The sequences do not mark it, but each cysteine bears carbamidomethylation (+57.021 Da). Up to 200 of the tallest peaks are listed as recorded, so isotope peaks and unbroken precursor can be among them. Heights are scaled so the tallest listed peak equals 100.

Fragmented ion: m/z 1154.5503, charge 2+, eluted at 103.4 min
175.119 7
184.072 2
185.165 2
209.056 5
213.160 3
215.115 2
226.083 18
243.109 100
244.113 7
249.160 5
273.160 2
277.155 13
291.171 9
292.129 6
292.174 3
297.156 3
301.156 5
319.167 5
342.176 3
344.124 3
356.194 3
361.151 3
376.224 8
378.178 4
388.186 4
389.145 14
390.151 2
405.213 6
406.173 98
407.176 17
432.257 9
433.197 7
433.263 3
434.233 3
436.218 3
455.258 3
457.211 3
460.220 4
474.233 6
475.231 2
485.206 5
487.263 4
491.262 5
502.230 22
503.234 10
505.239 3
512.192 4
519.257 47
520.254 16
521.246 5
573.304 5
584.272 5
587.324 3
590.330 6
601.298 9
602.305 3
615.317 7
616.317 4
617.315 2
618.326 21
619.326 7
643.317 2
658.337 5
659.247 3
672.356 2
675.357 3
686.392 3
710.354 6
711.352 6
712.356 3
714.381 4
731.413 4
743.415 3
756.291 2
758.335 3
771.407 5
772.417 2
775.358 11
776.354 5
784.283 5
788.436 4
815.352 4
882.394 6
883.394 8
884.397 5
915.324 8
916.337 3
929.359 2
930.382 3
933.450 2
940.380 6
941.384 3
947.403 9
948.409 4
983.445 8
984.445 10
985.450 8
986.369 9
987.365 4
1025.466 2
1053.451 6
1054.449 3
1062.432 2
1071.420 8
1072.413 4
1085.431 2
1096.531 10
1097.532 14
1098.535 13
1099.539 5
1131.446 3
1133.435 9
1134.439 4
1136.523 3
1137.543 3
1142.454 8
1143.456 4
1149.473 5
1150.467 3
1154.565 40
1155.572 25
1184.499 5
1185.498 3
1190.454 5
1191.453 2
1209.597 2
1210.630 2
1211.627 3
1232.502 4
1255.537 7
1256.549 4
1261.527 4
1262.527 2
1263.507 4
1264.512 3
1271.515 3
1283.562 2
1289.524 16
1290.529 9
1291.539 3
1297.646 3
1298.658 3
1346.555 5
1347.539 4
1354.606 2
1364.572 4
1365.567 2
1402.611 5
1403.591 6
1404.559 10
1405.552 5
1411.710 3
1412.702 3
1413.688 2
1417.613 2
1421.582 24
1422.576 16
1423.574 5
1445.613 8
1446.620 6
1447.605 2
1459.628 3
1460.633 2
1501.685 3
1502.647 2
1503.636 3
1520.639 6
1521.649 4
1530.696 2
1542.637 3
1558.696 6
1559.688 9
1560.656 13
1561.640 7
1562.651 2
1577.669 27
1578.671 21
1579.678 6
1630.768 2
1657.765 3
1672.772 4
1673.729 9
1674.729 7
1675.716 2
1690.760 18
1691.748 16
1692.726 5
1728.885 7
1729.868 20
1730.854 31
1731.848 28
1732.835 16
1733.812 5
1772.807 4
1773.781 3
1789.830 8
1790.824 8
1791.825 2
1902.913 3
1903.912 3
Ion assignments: y(9) at 947.403, y(10) +W[Oxidation] at 1149.473, y(11) +N at 1263.507, y(12) +T at 1364.572, y(13) +G at 1421.582, y(14) +V at 1520.639, y(15) +G at 1577.669, y(16) +L at 1690.760, y(17) +V at 1789.830, y(18) +L at 1902.913, y(20)++ +QY at 1097.532, b(2) +NQ at 243.109, b(3) +Y at 406.173, b(4) +L at 519.257, b(5) +V at 618.326, b(6) +L at 731.413, b(7) +G at 788.436, y(7)-H2O at 758.335, y(8)-H2O at 815.352, y(9)-NH3 at 930.382, y(10)-H2O at 1131.446, y(12)-H2O at 1346.555, y(12)-NH3 at 1347.539, y(13)-H2O at 1403.591, y(13)-NH3 at 1404.559, y(14)-H2O at 1502.647, y(14)-NH3 at 1503.636, y(15)-H2O at 1559.688, y(15)-NH3 at 1560.656, y(16)-H2O at 1672.772, y(16)-NH3 at 1673.729, y(17)-NH3 at 1772.807, b(2)-NH3 at 226.083, b(3)-NH3 at 389.145, b(4)-NH3 at 502.230, b(5)-NH3 at 601.298, b(6)-NH3 at 714.381, b(7)-NH3 at 771.407, b(15)-NH3 at 1630.768, a(2) at 215.115, a(3) at 378.178, a(4) at 491.262, a(5) at 590.330, int LV-CO at 185.165, int LV at 213.160, int YL-CO at 249.160, int YL at 277.155, int QY at 292.129, int YLV at 376.224, int QYL at 405.213, int MAFG at 407.176, b(2) isotope at 244.113, b(3)-NH3 isotope at 390.151, b(4)-NH3 isotope at 503.234, b(5)-NH3 isotope at 602.305, b(5) isotope at 619.326, b(7)-NH3 isotope at 772.417, y(9) isotope at 948.409, y(10) isotope at 1150.467, y(11) isotope at 1264.512, y(12) isotope at 1365.567, y(13)-NH3 isotope at 1405.552, y(13) isotope at 1422.576, y(13) 2nd isotope at 1423.574, y(14) isotope at 1521.649, y(15) isotope at 1578.671, y(15) 2nd isotope at 1579.678, y(16)-NH3 isotope at 1674.729, y(17) isotope at 1790.824, y(17) 2nd isotope at 1791.825, y(18) isotope at 1903.912
Candidates, best first:
#1 NQYLVLGVGTNW[Oxidation]NGDHMAFGV - 0.98
PTMs: oxidation on W12
Molecular formula: C103H150N28O31S
Calculated monoisotopic mass: 2307.0743 Da
Precursor mass error: +5.1 ppm
Matched intensity: 51%
Residues the ladder does not order: N13-V21

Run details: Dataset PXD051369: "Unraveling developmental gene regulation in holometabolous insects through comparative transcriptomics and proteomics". Species of origin: Bombyx mori. Sample details: material: whole animal; time: egg, freshly laid (white); stage: egg. The proteins were cleaved with trypsin. MS2 spectra: HCD, acquired on Orbitrap Exploris 480.